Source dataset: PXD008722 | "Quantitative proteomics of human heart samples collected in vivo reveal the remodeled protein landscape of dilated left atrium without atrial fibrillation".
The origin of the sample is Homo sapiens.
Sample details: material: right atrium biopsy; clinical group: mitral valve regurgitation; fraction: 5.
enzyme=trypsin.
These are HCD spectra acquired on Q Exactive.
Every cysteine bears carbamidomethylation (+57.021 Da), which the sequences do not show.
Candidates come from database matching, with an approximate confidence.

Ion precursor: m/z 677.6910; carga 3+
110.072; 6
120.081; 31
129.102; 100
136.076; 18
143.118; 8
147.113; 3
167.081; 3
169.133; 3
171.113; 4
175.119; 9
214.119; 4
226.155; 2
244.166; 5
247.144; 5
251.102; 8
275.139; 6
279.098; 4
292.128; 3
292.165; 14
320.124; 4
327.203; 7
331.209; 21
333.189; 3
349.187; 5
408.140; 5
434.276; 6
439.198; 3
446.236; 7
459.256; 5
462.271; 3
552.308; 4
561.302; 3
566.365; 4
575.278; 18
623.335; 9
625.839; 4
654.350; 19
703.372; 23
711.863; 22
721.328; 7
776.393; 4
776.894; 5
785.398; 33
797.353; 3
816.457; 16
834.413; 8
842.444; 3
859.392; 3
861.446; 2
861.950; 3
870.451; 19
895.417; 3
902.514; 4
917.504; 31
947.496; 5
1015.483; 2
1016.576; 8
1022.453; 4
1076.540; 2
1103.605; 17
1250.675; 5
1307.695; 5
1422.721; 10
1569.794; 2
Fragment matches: y1 175.119 | y3 331.209 | y4 446.236 | y5 575.278 | y6 703.372 | y7 816.457 | y8 917.504 | y8^2 459.256 | y9 1016.576 | y10 1103.605 | y10^2 552.308 | y11 1250.675 | y11^2 625.839 | y12 1307.695 | y12^2 654.350 | y13 1422.721 | y13^2 711.863 | y14 1569.794 | y14^2 785.398 | y16^2 870.451 | y17^3 623.335 | b2 292.165 | b3 349.187 | b4 462.271 | b9 1015.483 | y14-H2O^2 776.393 | y16-H2O^2 861.446 | b2-NH3 275.139 | a4 434.276 | int GI-CO 143.118 | int GI 171.113 | int GFS 292.128 | int FN[+0.9840]G 320.124 | Imm-F 120.081 | Imm-Y 136.076 | y14-H2O^2+i 776.894 | y16-H2O^2+i 861.950
Leading candidate: YKGIFN[+0.9840]GFSVTLKEDGVR [almost certain]
Mods: deamidation on N6; Formula: C93H143N23O28; Intensity explained: 66%; Backbone bonds with an ion: 16 of 17; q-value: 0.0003; Source protein: Solute carrier family 25 member 3 (SLC25A3, Q00325); Neutral mass: 2030.051 Da